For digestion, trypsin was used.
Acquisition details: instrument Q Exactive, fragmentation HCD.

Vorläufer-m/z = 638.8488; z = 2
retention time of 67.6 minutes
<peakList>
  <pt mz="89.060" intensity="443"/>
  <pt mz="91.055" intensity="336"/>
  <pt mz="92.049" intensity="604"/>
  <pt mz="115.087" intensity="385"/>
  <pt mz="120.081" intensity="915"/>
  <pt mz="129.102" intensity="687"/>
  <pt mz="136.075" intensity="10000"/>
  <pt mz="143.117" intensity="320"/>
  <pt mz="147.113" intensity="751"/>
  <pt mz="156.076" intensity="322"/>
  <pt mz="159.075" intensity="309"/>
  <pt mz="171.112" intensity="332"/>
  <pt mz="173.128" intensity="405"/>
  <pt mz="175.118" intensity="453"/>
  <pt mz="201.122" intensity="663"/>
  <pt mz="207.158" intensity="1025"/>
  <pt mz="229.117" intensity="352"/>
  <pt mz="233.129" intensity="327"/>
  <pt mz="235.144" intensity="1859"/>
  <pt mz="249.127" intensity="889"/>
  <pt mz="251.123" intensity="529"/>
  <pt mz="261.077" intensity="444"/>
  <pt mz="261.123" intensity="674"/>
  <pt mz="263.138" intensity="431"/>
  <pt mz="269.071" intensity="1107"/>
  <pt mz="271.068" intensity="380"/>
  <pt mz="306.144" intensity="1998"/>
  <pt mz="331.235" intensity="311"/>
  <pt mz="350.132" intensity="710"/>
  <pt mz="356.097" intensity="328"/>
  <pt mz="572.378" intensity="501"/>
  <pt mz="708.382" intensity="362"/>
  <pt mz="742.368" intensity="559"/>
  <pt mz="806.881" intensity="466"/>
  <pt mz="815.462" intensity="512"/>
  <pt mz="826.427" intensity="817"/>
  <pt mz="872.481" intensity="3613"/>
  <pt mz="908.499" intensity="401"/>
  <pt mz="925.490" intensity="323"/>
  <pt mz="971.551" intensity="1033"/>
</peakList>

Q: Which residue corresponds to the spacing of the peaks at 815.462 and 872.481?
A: The gap comes to 57.019. The residue that fits is glycine (G), residue mass 57.021.

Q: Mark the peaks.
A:
| m/z | ion |
|---|---|
| 147.113 | y1+ |
| 331.235 | y3+ |
| 572.378 | y5+ |
| 815.462 | y8+ |
| 872.481 | y9+ |
| 971.551 | y10+ |
| 306.144 | b3+ |
| 129.102 | y1-H2O+ |
| 115.087 | a2+ |
| 201.122 | int DL-CO |
| 229.117 | int DL |
| 235.144 | int YV-CO |
| 263.138 | int YV |
| 136.075 | Imm-Y |

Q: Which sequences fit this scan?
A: AAYVGGADLQALK (99%)

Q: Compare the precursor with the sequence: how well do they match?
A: The m/z calculates to 638.8484, so the error is +0.6 ppm.

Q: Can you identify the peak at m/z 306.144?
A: The peak at m/z 306.144 comes from b3+, that is, the first 3 residues (AAY), charge 1+.

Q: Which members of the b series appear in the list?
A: b3.